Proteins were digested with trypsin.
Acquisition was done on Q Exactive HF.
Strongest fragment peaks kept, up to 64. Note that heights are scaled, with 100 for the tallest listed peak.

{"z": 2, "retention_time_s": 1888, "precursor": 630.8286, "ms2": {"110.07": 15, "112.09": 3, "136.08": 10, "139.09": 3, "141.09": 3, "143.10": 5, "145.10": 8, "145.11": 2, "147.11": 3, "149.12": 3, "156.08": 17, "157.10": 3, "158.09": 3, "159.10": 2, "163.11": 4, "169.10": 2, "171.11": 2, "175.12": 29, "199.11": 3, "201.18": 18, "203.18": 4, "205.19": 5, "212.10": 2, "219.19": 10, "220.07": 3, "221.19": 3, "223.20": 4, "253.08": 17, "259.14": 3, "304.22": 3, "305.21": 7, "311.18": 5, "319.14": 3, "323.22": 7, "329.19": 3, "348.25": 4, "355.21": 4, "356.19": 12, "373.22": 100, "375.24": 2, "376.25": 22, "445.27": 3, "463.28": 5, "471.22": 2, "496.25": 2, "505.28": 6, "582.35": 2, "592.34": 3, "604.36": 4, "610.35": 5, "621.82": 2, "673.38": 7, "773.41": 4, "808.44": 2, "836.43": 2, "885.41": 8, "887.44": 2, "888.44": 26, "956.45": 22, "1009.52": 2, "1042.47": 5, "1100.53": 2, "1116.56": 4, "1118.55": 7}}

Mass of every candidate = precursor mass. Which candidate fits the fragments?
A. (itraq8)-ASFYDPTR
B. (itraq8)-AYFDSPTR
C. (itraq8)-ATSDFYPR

The answer is A, (itraq8)-ASFYDPTR. Ion types: b and y; matched: 8 for A, 5 for B and 3 for C.

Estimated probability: 0.98
Labelled peaks: 373.22 y_3, 175.12 y_1, 888.44 b_5, 376.25 b_1, 356.19 y_3-17, 136.08 imm(Y), 885.41 y_7, 463.28 b_2, 610.35 b_3, 773.41 b_4, 355.21 y_3-18, 348.25 a_1, 199.11 int PT, 158.09 y_1-17, 259.14 y_2-17, 445.27 b_2-18, 592.34 b_3-18, 112.09 imm(R-17), 621.82 p-18^2+, 582.35 a_3, 471.22 y_4-17, 171.11 int PT-28